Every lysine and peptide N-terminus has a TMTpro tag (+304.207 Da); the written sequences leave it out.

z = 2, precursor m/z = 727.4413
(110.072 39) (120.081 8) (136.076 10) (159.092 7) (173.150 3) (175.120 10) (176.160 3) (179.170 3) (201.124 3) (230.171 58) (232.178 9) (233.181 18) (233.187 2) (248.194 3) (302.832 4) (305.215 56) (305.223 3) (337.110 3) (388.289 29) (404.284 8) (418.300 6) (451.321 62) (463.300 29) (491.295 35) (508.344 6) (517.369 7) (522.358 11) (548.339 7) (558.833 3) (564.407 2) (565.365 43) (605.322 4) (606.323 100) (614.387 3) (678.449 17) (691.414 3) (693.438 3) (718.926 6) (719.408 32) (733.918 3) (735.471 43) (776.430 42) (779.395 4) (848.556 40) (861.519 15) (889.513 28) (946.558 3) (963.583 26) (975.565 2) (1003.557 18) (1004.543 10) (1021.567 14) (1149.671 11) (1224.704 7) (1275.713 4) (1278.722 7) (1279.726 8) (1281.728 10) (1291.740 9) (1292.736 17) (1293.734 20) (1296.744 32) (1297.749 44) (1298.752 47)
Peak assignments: y1+ (451.321), y2+ (565.365), y3+ (678.449), y4+ (735.471), y5+ (848.556), y6+ (963.583), b1+ (491.295), b2+ (606.323), b3+ (719.408), b4+ (776.430), b5+ (889.513), b6+ (1003.557), y2-NH3+ (548.339), y6-NH3+ (946.558), a1+ (463.300), a3+ (691.414), a5+ (861.519), a6+ (975.565), precursor-NH3++ (718.926), imm. W (159.092), intact tag (305.215)
Call: WDLGLNK 0.99
Modified residues: only the fixed ones; Calculated mass: 1452.8586 Da; Precursor error: +6.5 ppm; Bond coverage: 6 of 6

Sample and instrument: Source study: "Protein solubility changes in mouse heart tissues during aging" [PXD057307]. Sample: Mus musculus. Sample conditions: material: heart tissue; fraction: 31. The digesting enzyme was trypsin. Acquisition: HCD on Q Exactive HF.